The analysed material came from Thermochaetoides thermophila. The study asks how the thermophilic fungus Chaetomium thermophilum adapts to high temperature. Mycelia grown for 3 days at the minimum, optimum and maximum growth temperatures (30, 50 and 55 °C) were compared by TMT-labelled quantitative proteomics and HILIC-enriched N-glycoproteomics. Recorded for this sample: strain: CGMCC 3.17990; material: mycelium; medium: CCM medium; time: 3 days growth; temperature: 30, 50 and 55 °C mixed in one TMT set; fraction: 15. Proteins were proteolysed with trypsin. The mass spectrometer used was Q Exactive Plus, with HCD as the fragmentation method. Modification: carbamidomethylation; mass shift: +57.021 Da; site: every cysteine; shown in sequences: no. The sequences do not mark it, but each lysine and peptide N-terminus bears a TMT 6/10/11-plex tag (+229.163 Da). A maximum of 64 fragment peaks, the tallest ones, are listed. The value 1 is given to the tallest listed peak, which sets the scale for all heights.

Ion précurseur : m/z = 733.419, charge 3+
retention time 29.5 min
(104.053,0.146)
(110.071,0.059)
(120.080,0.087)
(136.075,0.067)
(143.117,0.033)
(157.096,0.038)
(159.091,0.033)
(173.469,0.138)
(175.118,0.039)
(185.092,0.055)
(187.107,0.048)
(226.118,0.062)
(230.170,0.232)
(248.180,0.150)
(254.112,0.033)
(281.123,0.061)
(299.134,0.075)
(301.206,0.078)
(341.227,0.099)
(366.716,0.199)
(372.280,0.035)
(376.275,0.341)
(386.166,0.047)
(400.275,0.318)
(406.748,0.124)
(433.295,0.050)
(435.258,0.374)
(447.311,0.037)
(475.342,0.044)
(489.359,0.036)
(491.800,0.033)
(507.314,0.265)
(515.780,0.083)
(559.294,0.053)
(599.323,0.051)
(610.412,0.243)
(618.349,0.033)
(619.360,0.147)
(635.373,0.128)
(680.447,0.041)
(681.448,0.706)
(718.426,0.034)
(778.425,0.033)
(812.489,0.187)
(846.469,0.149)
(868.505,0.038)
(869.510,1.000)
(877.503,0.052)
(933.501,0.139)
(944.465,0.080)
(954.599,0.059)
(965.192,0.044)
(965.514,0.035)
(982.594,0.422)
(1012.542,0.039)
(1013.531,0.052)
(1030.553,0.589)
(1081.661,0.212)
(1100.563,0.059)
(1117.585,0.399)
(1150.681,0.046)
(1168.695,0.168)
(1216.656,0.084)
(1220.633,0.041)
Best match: AVPLAMGLVSPSNPQMK
Estimated confidence: very high, 99%
PTMs: only the fixed ones | Cleavages seen: 15 of 16 | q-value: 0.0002 | Protein match: 26S proteasome regulatory subunit RPN1 (CTHT_0033320, G0S5K9) | Position in protein: 681-697 | Species: Chaetomium thermophilum
Assigned peaks:
(104.053,0.146) "imm(M)"
(110.071,0.059) "none"
(120.080,0.087) "none"
(136.075,0.067) "none"
(143.117,0.033) "none"
(157.096,0.038) "int SP-28"
(159.091,0.033) "none"
(173.469,0.138) "none"
(175.118,0.039) "none"
(185.092,0.055) "int SP"
(187.107,0.048) "int VS"
(226.118,0.062) "int PQ"
(230.170,0.232) "cleaved tag"
(248.180,0.150) "none"
(254.112,0.033) "none"
(281.123,0.061) "int PSN-18"
(299.134,0.075) "int PSN"
(301.206,0.078) "b1"
(341.227,0.099) "none"
(366.716,0.199) "y4^2"
(372.280,0.035) "a2"
(376.275,0.341) "y1"
(386.166,0.047) "int SPSN"
(400.275,0.318) "b2"
(406.748,0.124) "none"
(433.295,0.050) "none"
(435.258,0.374) "none"
(447.311,0.037) "none"
(475.342,0.044) "none"
(489.359,0.036) "none"
(491.800,0.033) "none"
(507.314,0.265) "y2"
(515.780,0.083) "y7^2"
(559.294,0.053) "y8^2"
(599.323,0.051) "none"
(610.412,0.243) "b4"
(618.349,0.033) "y3-17"
(619.360,0.147) "none"
(635.373,0.128) "y3"
(680.447,0.041) "none"
(681.448,0.706) "b5"
(718.426,0.034) "none"
(778.425,0.033) "none"
(812.489,0.187) "b6"
(846.469,0.149) "y5"
(868.505,0.038) "none"
(869.510,1.000) "b7"
(877.503,0.052) "none"
(933.501,0.139) "y6"
(944.465,0.080) "none"
(954.599,0.059) "a8"
(965.192,0.044) "none"
(965.514,0.035) "none"
(982.594,0.422) "b8"
(1012.542,0.039) "y7-18"
(1013.531,0.052) "y7-17"
(1030.553,0.589) "y7"
(1081.661,0.212) "b9"
(1100.563,0.059) "y8-17"
(1117.585,0.399) "y8"
(1150.681,0.046) "b10-18"
(1168.695,0.168) "b10"
(1216.656,0.084) "y9"
(1220.633,0.041) "none"
Another precursor seems to contribute: SFNVTVLDDPYVGEGK (3+), giving 433.295 = y2; 619.360 = y4; 718.426 = y5; 778.425 = b5; 1220.633 = b9